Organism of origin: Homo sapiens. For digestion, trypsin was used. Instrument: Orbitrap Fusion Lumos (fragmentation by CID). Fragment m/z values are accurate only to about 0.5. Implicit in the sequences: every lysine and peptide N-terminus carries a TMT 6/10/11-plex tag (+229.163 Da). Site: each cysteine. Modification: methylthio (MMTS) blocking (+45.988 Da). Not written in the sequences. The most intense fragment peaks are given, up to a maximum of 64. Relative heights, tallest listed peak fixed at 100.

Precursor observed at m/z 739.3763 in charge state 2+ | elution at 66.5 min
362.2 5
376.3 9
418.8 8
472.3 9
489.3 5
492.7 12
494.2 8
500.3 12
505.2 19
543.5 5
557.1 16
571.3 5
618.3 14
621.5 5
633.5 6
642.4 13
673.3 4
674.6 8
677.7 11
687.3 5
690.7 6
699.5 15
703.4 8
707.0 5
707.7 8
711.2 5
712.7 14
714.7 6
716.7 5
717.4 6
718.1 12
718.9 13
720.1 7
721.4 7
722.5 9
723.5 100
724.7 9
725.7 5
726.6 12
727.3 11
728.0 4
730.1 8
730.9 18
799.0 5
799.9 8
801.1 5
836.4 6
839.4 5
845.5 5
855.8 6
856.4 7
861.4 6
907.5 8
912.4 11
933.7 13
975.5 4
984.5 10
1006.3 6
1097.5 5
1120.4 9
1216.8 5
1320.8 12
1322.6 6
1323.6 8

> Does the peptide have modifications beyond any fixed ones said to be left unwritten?
Negative.

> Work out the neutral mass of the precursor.
It is 1476.738 Da, since (m/z − 1.00728) × 2 gives that value.

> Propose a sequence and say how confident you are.
QNVAVNELCGR (confidence 0.99)

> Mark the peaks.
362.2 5 ?
376.3 9 ?
418.8 8 y7²⁺
472.3 9 b2
489.3 5 ?
492.7 12 ?
494.2 8 y4
500.3 12 ?
505.2 19 ?
543.5 5 ?
557.1 16 ?
571.3 5 b3
618.3 14 ?
621.5 5 ?
633.5 6 ?
642.4 13 b4
673.3 4 ?
674.6 8 ?
677.7 11 ?
687.3 5 ?
690.7 6 ?
699.5 15 ?
703.4 8 ?
707.0 5 ?
707.7 8 ?
711.2 5 ?
712.7 14 ?
714.7 6 ?
716.7 5 ?
717.4 6 ?
718.1 12 ?
718.9 13 ?
720.1 7 ?
721.4 7 ?
722.5 9 ?
723.5 100 b5-H2O
724.7 9 ?
725.7 5 ?
726.6 12 ?
727.3 11 ?
728.0 4 ?
730.1 8 ?
730.9 18 ?
799.0 5 ?
799.9 8 ?
801.1 5 ?
836.4 6 y7
839.4 5 ?
845.5 5 ?
855.8 6 ?
856.4 7 ?
861.4 6 ?
907.5 8 y8
912.4 11 ?
933.7 13 ?
975.5 4 ?
984.5 10 b7
1006.3 6 ?
1097.5 5 b8
1120.4 9 y10
1216.8 5 ?
1320.8 12 ?
1322.6 6 ?
1323.6 8 ?

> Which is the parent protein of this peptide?
Zyxin (ZYX, Q15942), residues 376 to 386.

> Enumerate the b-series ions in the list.
b2, b3, b4, b7 and b8.

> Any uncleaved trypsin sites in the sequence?
Missed sites: 0.